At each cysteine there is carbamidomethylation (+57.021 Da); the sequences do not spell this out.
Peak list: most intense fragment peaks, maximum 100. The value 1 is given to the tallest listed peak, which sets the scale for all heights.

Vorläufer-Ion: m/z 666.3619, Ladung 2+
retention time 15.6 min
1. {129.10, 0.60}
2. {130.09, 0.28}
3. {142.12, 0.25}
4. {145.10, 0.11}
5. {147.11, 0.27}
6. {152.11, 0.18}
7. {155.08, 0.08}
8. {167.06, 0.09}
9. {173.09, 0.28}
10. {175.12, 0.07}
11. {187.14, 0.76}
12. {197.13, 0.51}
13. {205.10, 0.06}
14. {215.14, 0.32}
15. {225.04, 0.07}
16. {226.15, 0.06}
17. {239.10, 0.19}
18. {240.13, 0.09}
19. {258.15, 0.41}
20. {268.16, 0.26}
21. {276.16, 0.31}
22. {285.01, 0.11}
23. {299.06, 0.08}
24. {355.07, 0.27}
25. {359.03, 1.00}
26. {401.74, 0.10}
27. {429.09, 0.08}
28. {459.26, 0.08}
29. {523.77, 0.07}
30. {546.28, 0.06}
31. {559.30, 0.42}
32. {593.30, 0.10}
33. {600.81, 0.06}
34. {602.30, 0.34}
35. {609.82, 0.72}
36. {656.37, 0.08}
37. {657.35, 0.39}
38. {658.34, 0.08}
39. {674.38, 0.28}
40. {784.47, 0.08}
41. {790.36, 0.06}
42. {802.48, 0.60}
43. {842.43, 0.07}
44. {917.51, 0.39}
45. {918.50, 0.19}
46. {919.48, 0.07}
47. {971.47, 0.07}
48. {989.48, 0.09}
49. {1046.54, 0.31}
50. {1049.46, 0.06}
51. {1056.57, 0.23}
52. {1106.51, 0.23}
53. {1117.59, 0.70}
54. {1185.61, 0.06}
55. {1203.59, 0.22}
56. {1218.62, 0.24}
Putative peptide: LTAEDKRIEEK
Probability: 99%
Not ruled out: n/a
Modified residues: none; Calculated mass: 1330.7092 Da; Explained intensity: 69%; Bonds covered: 8 of 10; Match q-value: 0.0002; Order taken from the database: R7-E9
Peak assignments:
129.10: y1-H2O
130.09: y1-NH3
145.10: int. TA-CO
147.11: y1
155.08: int. TA-H2O
173.09: int. TA
187.14: a2
197.13: b2-H2O
215.14: b2
258.15: y2-H2O
268.16: b3-H2O
276.16: y2
401.74: y6++
459.26: y7++
523.77: y8++
559.30: y9++
593.30: b10++
600.81: y10-H2O++
609.82: y10++
656.37: y5-H2O
657.35: p-H2O++
658.34: b6
674.38: y5
784.47: y6-H2O
802.48: y6
917.51: y7
1046.54: y8
1056.57: b9
1117.59: y9
1185.61: b10
1218.62: y10

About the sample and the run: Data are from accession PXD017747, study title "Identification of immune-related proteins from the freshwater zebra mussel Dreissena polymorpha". Species of origin: Dreissena polymorpha. Digest: trypsin. Data acquired on Q Exactive HF.